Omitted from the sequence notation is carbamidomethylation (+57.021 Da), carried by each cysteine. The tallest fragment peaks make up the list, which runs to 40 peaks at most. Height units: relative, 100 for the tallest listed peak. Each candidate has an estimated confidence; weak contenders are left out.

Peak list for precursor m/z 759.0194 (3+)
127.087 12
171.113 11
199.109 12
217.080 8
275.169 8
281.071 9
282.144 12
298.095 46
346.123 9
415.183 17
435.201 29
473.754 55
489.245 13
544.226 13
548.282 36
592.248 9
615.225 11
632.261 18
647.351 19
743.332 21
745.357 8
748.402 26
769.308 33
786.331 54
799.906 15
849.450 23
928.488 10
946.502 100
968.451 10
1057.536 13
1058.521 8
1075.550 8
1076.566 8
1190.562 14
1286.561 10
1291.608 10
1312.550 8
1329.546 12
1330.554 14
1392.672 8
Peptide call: CHPGYK(+43.01)PTTDEPTTVICQK
Confidence: probable
PTMs: carbamylation on K6
Molecular formula: C96H151N27O33S2
Calculated mass: 2274.0409 Da
Explained intensity: 84%
Cleavages seen: 14 of 18
Protein's organism: Homo sapiens
Observed mass: 2274.036 Da
Residues the ladder does not order: C1-H2, P3-Y5, Q18-K19
Interpreted peaks:
127.087 12 unknown
171.113 11 internal PT-28
199.109 12 internal PT
217.080 8 internal TD
275.169 8 y2
281.071 9 unknown
282.144 12 unknown
298.095 46 b2
346.123 9 internal TDE
415.183 17 internal PTTD
435.201 29 y3
473.754 55 y8^2
489.245 13 internal PGYK(+43.01)
544.226 13 internal PTTDE
548.282 36 y4
592.248 9 b10-17^2
615.225 11 b5
632.261 18 unknown
647.351 19 y5
743.332 21 unknown
745.357 8 y13^2
748.402 26 y6
769.308 33 b6-17
786.331 54 b6
799.906 15 unknown
849.450 23 y7
928.488 10 y8-18
946.502 100 y8
968.451 10 unknown
1057.536 13 y9-18
1058.521 8 y9-17
1075.550 8 y9
1076.566 8 unknown
1190.562 14 y10
1286.561 10 unknown
1291.608 10 y11
1312.550 8 unknown
1329.546 12 b11
1330.554 14 b11 isotope
1392.672 8 y12

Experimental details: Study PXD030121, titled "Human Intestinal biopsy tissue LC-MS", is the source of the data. The material is from Homo sapiens. The sample: material: colon biopsy tissue; clinical group: severe ulcerative colitis; treatment: none (no infliximab history). Proteolysis: trypsin. Precursors were fragmented using HCD; instrument: Orbitrap Exploris 480.